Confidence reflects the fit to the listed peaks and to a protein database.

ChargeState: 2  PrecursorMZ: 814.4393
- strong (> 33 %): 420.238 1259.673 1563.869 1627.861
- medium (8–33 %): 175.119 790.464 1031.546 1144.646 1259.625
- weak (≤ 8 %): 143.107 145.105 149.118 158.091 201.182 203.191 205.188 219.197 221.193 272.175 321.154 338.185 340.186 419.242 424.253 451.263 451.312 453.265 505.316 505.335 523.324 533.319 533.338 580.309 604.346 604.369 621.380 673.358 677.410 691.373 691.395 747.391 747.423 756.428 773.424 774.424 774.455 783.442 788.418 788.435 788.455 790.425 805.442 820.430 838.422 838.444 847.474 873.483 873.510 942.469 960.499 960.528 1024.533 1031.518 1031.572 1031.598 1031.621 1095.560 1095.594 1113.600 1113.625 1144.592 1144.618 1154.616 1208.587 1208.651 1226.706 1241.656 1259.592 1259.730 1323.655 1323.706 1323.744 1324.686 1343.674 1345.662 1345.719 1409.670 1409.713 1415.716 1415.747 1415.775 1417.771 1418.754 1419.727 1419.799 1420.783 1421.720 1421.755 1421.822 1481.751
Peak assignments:
175.119,y1
338.185,y2
451.263,y3
580.309,y4
1024.533,y8
1095.560,y9
1208.651,y10
420.238,b1
533.319,b2
604.369,b3
691.395,b4
838.422,b5
158.091,y1-17
321.154,y2-17
773.424,y6-17
873.483,y7-64
1144.646,y10-64
820.430,b5-18
505.335,a2
805.442,precursor-18^2
1627.861,precursor
Sequence: (itraq8)-DIASM(ox)PLELYR
Assignment confidence: 99%
Monoisotopic mass: 1626.8594 Da | Error: +2.9 ppm | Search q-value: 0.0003 | Protein: VWFA domain-containing protein (COL6A2, A0ABI8AFK9) | Protein's organism: Felis catus | Order not fixed by the main ion series: P6-L7

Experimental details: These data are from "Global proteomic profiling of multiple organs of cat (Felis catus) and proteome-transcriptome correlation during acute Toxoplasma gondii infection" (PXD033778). The sample was sourced from Felis catus. Sample details: time: 7 days post-infection. The protein sample was treated with trypsin for digestion. Analysis was carried out on TripleTOF 5600.